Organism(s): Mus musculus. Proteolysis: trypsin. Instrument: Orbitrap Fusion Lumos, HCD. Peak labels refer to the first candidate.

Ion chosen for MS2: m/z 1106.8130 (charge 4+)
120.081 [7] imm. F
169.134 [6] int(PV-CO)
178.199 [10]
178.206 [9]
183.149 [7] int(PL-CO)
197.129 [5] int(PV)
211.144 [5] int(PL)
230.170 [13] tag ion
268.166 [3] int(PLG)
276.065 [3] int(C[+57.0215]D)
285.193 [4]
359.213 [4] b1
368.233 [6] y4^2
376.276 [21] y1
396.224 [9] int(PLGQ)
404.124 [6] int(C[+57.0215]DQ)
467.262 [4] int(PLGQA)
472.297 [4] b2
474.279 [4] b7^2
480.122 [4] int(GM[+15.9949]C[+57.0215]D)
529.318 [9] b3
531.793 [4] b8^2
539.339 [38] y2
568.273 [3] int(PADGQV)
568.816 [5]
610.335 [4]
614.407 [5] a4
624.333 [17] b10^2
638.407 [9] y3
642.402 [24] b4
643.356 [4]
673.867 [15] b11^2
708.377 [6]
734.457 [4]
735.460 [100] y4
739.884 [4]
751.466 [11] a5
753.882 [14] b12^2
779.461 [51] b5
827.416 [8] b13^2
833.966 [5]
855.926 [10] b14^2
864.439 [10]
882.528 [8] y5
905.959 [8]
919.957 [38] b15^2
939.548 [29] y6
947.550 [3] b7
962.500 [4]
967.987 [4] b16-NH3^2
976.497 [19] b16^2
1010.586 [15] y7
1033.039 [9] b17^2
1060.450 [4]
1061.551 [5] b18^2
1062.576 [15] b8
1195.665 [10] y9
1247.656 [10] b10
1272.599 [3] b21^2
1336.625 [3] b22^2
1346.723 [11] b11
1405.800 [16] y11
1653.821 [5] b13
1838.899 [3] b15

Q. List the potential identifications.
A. [+229.1629]-EIGLHPADGQVC[+57.0215]FGQLLGM[+15.9949]C[+57.0215]DQISFPLGQAGFPVYK[+229.1629], 0.99